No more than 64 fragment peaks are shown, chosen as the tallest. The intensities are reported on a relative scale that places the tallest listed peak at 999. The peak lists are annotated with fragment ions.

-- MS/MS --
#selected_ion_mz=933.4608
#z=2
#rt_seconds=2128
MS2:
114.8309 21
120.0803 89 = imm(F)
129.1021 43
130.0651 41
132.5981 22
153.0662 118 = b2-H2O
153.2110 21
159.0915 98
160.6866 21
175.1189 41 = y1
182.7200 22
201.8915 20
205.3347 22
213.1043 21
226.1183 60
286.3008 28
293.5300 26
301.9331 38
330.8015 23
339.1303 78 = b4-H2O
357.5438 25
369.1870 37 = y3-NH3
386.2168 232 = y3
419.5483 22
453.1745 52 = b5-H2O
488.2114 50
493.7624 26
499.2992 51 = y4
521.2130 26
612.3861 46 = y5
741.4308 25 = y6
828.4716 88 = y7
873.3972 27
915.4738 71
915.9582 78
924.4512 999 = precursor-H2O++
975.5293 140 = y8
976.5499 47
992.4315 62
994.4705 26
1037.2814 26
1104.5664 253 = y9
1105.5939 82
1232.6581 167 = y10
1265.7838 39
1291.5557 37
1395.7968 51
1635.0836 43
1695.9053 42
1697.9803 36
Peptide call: [+42.0106]-AGGENYKEFSELLPNR
P(correct): 0.99
Alternatives: n/a
Theoretical neutral mass: 1864.8955 Da
Precursor error: +6.2 ppm
Backbone bonds with an ion: 9 of 15
Protein match: Thyroglobulin (TG, P01266)
Location: 2692-2707
Organism: Homo sapiens
Measured neutral mass: 1864.907 Da
Residues the ladder does not order: A1-Y6, P14-N15

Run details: In terms of species, the sample is from Homo sapiens. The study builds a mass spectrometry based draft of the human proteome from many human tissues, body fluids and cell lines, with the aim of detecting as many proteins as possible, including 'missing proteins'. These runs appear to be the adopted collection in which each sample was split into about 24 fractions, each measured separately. The proteins underwent trypsin digestion. Fragmentation method: HCD.